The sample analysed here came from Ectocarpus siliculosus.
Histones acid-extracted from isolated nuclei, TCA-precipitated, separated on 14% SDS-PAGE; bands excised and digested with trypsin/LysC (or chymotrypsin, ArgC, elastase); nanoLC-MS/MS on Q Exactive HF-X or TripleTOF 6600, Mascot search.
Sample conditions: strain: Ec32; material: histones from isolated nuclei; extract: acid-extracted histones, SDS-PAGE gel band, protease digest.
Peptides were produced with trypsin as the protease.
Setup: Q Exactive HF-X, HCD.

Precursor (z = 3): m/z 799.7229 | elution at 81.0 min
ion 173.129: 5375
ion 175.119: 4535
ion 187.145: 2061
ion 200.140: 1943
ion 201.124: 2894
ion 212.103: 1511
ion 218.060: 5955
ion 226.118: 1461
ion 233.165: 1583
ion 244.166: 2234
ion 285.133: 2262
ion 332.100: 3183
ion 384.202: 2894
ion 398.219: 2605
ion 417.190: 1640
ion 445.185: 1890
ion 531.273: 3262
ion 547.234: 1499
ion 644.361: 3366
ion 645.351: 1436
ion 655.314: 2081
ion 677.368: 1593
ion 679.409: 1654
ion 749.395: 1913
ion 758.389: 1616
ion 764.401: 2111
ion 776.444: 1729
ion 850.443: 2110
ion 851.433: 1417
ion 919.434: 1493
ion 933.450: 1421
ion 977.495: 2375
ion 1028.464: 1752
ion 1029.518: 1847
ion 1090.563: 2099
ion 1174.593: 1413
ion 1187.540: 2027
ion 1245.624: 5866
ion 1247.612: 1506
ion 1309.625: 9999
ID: GC[Carbamidomethyl]NLFVFHIPNTM[Oxidation]TNEALFR
Confidence: high, 85%
Alternatives: none close
PTMs: carbamidomethylation on C2 and oxidation on M13
Calculated mass: 2396.1406 Da
Error: +2.6 ppm
Bonds covered: 7 of 19
Protein match: RRM domain-containing protein (Esi_0079_0044, D7G6S0)
Organism: Ectocarpus siliculosus
Neutral mass: 2396.147 Da
Peptide ends: one end was not made by the enzyme
Order not fixed by the main ion series: G1-C2, F5-I9, P10-M13, N15-F19
Marked peaks: y1+ at 175.119, b2+ at 218.060, b3+ at 332.100, int. VFH at 384.202, int. FHI at 398.219, a4+ at 417.190, b4+ at 445.185, int. FVFH at 531.273, y11++ at 655.314, y6+ at 749.395, y7+ at 850.443, y18++ at 1090.563, y11-CH4SO+ at 1245.624, y11+ at 1309.625